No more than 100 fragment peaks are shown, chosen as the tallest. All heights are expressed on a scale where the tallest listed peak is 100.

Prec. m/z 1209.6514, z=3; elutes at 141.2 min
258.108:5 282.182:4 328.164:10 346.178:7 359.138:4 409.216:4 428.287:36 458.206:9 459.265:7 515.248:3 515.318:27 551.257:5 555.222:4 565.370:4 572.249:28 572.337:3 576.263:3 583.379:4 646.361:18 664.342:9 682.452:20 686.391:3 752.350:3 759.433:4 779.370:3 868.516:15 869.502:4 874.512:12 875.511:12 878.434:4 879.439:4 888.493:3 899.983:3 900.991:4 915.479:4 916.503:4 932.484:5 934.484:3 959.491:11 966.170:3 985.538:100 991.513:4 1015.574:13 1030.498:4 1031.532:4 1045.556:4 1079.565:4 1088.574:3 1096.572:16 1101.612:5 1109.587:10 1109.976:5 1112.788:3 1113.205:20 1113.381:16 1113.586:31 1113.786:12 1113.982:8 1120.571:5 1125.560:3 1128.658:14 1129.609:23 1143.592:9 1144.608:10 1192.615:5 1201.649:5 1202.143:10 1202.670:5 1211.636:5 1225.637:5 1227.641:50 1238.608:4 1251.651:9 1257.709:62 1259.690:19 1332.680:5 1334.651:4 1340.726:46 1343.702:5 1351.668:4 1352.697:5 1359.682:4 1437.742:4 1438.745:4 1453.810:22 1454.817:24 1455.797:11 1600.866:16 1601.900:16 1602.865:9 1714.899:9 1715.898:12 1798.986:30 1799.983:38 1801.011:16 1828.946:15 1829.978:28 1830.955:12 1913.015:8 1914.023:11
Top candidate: LLDKLVGEFLEPTC[Carbamidomethyl]VNPTFIINQPEIMSPLAK (0.99)
Mods: carbamidomethylation on C14
Chemical formula: C166H268N38O48S2
Bonds covered: 20 of 31
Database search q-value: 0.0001
Residues the ladder does not order: L1-L5, G7-E8, P12-T13, C14-V15, P17-T18, P29-K32
Peak labels: 282.182 internal PLA, 328.164 internal PTF-H2O, 346.178 internal PTF, 359.138 internal PTC[Carbamidomethyl], 428.287 y4, 458.206 internal PTC[Carbamidomethyl]V, 515.318 y5, 565.370 b5-H2O, 572.249 internal PTC[Carbamidomethyl]VN, 583.379 b5, 646.361 y6, 682.452 b6, 686.391 internal PTFIIN, 759.433 y7, 868.516 b8, 888.493 y8, 899.983 y16++, 985.538 y9, 1015.574 b9, 1096.572 y10-NH3, 1113.586 y10, 1128.658 b10, 1227.641 y11, 1257.709 b11, 1340.726 y12, 1453.810 y13, 1454.817 y13 isotope, 1455.797 b13, 1600.866 y14, 1714.899 b15, 1715.898 b15 isotope, 1798.986 y16, 1799.983 y16 isotope, 1828.946 b16, 1913.015 y17, 1914.023 y17 isotope

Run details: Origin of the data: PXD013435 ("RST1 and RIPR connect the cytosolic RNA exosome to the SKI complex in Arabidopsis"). organism=Arabidopsis thaliana. Co-immunoprecipitation proteomics in Arabidopsis flower buds to identify partners of the cytosolic RNA exosome. GFP-tagged RST1, RIPR, RRP41, RRP45B/CER7 and RRP45A were used as baits, compared with control IPs (wild type or free GFP with anti-GFP antibodies, and anti-HA IPs). Sample details: strain: Col-0; material: flower buds. Enzyme used for proteolysis: trypsin. Instrument of acquisition: Q Exactive.